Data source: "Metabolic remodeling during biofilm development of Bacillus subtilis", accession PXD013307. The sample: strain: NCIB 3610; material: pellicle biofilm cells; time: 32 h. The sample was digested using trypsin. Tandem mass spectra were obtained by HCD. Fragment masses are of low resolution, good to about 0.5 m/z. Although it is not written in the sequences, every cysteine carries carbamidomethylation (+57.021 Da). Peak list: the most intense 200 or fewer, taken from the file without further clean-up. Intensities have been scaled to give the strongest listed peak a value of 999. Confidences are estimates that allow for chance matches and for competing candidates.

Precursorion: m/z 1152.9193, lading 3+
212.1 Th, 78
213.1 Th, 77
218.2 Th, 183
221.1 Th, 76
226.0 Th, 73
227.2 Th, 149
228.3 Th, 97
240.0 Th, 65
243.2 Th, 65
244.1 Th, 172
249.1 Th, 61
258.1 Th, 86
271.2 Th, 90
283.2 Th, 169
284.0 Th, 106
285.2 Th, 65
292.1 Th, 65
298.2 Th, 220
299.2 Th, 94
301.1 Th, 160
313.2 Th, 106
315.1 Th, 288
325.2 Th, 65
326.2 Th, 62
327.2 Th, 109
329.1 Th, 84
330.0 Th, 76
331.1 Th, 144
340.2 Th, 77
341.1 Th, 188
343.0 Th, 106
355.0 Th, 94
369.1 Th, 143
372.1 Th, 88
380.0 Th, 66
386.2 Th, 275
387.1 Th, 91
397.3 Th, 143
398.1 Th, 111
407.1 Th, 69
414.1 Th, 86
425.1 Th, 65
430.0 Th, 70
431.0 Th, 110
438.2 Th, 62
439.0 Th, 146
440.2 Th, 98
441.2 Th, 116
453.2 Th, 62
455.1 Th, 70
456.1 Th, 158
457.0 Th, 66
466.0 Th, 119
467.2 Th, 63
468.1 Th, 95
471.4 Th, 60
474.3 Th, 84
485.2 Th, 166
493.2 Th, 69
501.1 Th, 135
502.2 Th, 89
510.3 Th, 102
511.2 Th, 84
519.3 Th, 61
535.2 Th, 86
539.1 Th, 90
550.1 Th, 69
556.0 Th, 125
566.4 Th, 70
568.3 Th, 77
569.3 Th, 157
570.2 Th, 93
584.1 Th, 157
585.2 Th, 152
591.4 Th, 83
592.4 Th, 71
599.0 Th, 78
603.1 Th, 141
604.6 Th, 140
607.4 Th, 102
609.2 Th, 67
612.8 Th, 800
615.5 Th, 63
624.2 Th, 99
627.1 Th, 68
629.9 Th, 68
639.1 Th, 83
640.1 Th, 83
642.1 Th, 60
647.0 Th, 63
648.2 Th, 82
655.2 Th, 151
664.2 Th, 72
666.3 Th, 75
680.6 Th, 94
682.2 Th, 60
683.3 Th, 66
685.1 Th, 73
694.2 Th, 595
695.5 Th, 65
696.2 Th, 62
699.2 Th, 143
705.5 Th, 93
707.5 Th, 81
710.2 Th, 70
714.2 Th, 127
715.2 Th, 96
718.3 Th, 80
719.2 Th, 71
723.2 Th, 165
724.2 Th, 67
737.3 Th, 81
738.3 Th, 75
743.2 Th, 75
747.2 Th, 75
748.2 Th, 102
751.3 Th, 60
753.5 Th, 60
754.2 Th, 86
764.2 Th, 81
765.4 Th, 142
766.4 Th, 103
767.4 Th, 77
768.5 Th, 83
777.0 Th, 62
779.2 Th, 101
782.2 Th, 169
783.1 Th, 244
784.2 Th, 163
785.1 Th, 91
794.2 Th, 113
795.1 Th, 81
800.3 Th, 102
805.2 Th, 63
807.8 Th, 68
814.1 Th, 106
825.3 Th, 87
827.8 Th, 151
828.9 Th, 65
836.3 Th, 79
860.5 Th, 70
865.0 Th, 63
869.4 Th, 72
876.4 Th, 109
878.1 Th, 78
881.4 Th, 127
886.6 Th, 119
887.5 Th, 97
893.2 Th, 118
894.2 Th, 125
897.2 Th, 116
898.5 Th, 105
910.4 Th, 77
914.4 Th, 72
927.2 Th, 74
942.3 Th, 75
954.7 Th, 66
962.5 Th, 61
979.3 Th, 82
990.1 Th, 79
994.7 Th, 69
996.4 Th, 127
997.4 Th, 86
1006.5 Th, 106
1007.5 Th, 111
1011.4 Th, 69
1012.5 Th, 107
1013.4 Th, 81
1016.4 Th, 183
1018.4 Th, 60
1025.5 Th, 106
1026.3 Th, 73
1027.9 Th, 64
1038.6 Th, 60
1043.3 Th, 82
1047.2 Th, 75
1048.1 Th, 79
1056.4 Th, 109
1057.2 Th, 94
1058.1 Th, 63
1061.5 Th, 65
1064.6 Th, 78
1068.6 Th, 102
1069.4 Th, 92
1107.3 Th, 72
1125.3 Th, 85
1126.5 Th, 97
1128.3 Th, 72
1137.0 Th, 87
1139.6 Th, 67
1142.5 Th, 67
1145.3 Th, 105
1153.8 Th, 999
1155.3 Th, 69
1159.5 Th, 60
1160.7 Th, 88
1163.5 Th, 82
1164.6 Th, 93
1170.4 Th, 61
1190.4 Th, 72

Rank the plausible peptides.
LIAVGDNVVDYYQDQETFYPGGNALNVAVLAK 0.99

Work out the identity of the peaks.
m/z 218.2: y2
m/z 227.2: b2
m/z 298.2: b3
m/z 331.1: y3
m/z 397.3: b4
m/z 569.3: b6
m/z 612.8: y13^2
m/z 683.3: b7
m/z 694.2: y14^2
m/z 881.4: b9
m/z 898.5: y9
m/z 962.5: b17^2
m/z 996.4: b10
m/z 997.4: b10+i
m/z 1012.5: y10
m/z 1013.4: y10+i
m/z 1126.5: y12
m/z 1159.5: b11

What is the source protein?
Fructosamine kinase FrlD (frlD, O32153), residues 3 to 34.